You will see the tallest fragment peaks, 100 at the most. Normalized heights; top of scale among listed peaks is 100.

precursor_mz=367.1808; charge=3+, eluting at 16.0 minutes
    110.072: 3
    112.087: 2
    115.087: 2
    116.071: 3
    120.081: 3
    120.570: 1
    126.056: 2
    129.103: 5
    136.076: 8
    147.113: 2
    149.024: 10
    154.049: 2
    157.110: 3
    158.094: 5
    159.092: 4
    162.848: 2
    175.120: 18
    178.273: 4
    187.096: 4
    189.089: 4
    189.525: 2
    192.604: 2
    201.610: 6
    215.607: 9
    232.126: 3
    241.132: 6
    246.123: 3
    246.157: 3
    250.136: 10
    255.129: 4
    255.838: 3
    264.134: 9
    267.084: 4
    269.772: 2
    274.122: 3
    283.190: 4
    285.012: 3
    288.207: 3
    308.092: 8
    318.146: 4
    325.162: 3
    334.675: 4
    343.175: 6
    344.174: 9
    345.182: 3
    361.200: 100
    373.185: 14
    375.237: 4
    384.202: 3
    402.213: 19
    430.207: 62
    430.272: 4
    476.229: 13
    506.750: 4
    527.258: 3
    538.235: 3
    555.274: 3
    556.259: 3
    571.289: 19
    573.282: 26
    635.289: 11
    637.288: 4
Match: SERGPPDWR [firm, 99%]
Molecular formula: C47H70N16O15
Precursor mass error: -0.1 ppm
Matched intensity: 66%
Bonds covered: 7 of 8
Species: Homo sapiens
Precursor neutral mass: 1098.521 Da
Residues the ladder does not order: E2-R3
Fragment matches: 175.120 y(1), 361.200 y(2), 476.229 y(3), 573.282 y(4), 506.750 y(8)(2+), 373.185 b(3), 187.096 b(3)(2+), 430.207 b(4), 215.607 b(4)(2+), 527.258 b(5), 264.134 b(5)(2+), 157.110 y(1)-H2O, 158.094 y(1)-NH3, 344.174 y(2)-NH3, 555.274 y(4)-H2O, 556.259 y(4)-NH3, 255.129 b(5)-H2O(2+), 189.089 a(2), 402.213 a(4), 325.162 int(ERG-H2O), 343.175 int(ERG), 112.087 R-NH3 immonium, 159.092 W immonium

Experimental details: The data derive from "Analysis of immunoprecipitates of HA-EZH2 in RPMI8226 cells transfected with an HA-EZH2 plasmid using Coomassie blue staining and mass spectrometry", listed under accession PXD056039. Sample source (organism): Homo sapiens. Cleavage enzyme: trypsin. Measured on LTQ Orbitrap (HCD).